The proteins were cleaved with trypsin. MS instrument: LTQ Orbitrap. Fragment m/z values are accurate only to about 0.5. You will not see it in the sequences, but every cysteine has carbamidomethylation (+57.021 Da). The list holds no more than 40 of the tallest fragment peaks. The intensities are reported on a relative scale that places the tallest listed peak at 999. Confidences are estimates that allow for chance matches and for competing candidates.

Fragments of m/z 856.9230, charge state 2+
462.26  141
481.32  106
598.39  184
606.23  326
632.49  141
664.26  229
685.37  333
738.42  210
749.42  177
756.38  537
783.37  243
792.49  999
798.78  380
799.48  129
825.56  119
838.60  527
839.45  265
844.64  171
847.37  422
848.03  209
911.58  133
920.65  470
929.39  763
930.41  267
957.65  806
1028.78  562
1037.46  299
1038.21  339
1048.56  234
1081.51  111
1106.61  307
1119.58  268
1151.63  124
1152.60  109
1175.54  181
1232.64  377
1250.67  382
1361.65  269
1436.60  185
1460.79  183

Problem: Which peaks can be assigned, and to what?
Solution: 632.49 (y5), 957.65 (y8), 1028.78 (y9), 1175.54 (y10), 1232.64 (y11), 1361.65 (y12), 1460.79 (y13), 799.48 (y14++), 481.32 (b4), 685.37 (b6), 756.38 (b7), 1081.51 (b10), 738.42 (b7-H2O), 848.03 (parent-H2O++)

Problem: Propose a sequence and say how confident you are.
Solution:
1) DHVEGFAPEVAWVTR, 99%

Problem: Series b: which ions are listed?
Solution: b4, b6, b7 and b10.

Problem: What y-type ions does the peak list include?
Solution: y5, y8, y9, y10, y11, y12, y13 and y14.

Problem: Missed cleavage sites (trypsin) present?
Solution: No missed cleavages.

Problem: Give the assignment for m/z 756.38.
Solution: The ion b7 accounts for m/z 756.38: the first 7 residues (DHVEGFA), charge 1+.